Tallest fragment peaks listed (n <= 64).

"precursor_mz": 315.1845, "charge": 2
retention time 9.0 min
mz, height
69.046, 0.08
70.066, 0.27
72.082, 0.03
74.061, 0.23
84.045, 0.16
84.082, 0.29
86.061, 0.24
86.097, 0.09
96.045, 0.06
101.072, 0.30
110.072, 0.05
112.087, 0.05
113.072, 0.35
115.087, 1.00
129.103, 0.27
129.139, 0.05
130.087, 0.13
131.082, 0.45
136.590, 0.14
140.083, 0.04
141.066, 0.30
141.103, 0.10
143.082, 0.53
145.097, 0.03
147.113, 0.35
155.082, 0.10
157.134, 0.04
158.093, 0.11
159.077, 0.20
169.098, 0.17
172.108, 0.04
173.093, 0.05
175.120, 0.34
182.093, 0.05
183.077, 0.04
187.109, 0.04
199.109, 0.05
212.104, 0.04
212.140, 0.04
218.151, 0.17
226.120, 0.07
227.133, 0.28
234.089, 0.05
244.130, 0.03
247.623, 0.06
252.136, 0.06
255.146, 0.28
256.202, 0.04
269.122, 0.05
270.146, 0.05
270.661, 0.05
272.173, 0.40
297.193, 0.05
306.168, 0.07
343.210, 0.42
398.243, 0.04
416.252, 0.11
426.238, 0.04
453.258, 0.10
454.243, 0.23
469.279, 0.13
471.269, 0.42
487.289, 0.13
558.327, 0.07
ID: AAATPAK
Reliability: very likely, 95%
Explained intensity: 39%; Cleavages seen: 5 of 6; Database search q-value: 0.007; Protein: Nucleolin (NCL, P19338); Location: 89-95; Taxon: Homo sapiens; Residues the ladder does not order: T4-P5
Fragment annotation: 115.087 = a2, 143.082 = b2, 147.113 = y1, 84.082 = immonium K-NH3, 129.103 = y1-H2O, 70.066 = immonium P, 74.061 = immonium T, 218.151 = y2, 130.087 = y1-NH3, 469.279 = y5-H2O, 487.289 = y5, 416.252 = y4, 558.327 = y6, 226.120 = AAT-H2O internal, 252.136 = ATP-H2O internal, 297.193 = y3-H2O, 270.146 = ATP internal, 270.661 = y6-H2O²⁺, 398.243 = y4-H2O, 244.130 = AAT internal

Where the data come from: Material from Homo sapiens was analysed. Conditions of this sample: time: 7 h; method: label-free. Protease used: trypsin. Fragmentation = HCD.